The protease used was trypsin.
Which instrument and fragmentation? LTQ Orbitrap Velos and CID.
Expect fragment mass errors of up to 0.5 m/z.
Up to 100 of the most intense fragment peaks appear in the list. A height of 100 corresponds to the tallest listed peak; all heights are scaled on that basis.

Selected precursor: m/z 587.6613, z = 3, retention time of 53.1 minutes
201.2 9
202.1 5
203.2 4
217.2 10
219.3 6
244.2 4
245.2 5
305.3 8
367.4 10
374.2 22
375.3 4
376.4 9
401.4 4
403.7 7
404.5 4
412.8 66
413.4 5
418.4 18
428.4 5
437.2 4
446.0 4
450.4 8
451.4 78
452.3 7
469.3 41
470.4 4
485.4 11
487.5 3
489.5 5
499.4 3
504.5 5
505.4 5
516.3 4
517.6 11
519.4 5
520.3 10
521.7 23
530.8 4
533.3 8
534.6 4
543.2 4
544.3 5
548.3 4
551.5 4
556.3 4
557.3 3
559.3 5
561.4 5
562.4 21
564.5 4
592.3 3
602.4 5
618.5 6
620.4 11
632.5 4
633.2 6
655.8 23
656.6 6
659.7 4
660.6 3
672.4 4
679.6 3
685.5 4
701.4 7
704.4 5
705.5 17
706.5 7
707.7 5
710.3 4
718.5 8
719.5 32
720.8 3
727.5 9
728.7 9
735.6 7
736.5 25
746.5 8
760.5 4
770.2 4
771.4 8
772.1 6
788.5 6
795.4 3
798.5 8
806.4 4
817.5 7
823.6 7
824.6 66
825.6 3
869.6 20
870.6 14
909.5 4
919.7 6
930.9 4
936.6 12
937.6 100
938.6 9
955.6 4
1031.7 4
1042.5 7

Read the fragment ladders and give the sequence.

A precursor at m/z 587.6613 with charge 3+ means a neutral mass of 1759.962 Da.

y series | from C-terminus | start H2O + H+ (19.018):
y1 451.4: +432.4 = K(+304.21)
y3 727.5: +276.1 = a gap (could be E + F, or E + M(+15.99), or L/I + Y, in either order)
y4 824.6: +97.1 = P
MH+ exceeds the last y ion by 936.4, corresponding to an unassigned stretch

Stepping through the b ions from the N-terminus, beginning from a proton (1.007):
b1 418.4: +417.4 = L/I with the terminal +304.21
b2 533.3: +114.9 = D
b3 620.4: +87.1 = S
b4 719.5: +99.1 = V
b? 937.6: +218.1 = a gap (could be A + F, or A + M(+15.99), or M + S, in either order)

Sequence with mass gaps: (itraq8)-LDSV<218.1>P<276.1>K(itraq8). Each L may be isoleucine.

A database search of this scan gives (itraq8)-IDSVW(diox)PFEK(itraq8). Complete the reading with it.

W(diox) weighs 218.069, for the gap of 218.1.
FE weighs 276.111, for the gap of 276.1.
The whole peptide comes to 1759.961 Da, against 1759.962 measured.

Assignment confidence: very likely, 90%
Peaks accounted for:
412.8 y4²⁺
418.4 b1
451.4 y1
452.3 y1 13C
469.3 b5²⁺
505.4 a2
521.7 y5²⁺
533.3 b2
562.4 y6-H2O²⁺ or y2-H2O
602.4 b3-H2O
620.4 b3
655.8 b8²⁺
672.4 y8²⁺
719.5 b4
727.5 y3
824.6 y4
825.6 y4 13C
937.6 b5
938.6 b5 13C